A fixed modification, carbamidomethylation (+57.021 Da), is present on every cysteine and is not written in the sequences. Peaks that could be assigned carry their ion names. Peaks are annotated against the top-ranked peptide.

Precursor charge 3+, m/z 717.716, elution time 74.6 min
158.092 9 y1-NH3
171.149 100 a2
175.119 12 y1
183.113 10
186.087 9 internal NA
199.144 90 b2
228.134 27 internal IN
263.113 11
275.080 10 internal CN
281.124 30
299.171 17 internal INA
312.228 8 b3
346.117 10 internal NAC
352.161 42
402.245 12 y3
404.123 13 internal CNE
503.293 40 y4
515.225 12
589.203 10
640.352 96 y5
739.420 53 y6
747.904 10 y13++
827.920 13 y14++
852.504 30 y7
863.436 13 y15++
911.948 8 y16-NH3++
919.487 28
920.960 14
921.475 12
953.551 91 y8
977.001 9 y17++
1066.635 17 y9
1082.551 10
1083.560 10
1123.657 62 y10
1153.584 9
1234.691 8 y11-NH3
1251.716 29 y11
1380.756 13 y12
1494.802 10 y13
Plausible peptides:
* VVINACNEQGITLVHTNLR, probability 99%
Calculated monoisotopic mass: 2150.1266 Da
Share of listed intensity explained: 81%
Cleavages seen: 16 of 18
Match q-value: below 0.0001
From protein: Bifunctional purine biosynthesis protein ATIC (atic, A0A8C4HZM3)
Protein's organism: Dicentrarchus labrax
Measured neutral mass: 2150.126 Da
Order not fixed by the main ion series: N17-L18

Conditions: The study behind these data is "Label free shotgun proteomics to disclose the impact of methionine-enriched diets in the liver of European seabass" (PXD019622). This sample is of Dicentrarchus labrax origin. Digestion of the proteins employed trypsin. Measured on Q Exactive.